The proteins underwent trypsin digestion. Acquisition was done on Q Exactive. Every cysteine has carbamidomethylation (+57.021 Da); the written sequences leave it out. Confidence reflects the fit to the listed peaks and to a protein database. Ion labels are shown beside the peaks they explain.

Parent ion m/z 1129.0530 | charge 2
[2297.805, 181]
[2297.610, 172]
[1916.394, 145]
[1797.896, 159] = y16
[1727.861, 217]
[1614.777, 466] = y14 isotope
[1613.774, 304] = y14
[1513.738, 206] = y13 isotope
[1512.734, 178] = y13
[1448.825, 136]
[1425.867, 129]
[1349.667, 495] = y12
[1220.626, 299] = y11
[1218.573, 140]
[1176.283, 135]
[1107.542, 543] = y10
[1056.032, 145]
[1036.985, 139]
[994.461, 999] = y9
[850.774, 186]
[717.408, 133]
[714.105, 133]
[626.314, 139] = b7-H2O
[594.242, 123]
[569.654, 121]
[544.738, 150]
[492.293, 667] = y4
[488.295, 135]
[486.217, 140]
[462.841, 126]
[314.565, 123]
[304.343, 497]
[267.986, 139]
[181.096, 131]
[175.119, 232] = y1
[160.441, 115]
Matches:
- AATSEALTYEIISGNEDGLFR 0.90
Mods: none
Calculated mass: 2256.0910 Da
Precursor error: +0.2 ppm
Share of listed intensity explained: 55%
Backbone bonds with an ion: 9 of 20
Measured neutral mass: 2256.091 Da
Order not shown by the fragments: A1-E5, A6-L7, S13-D17, G18-F20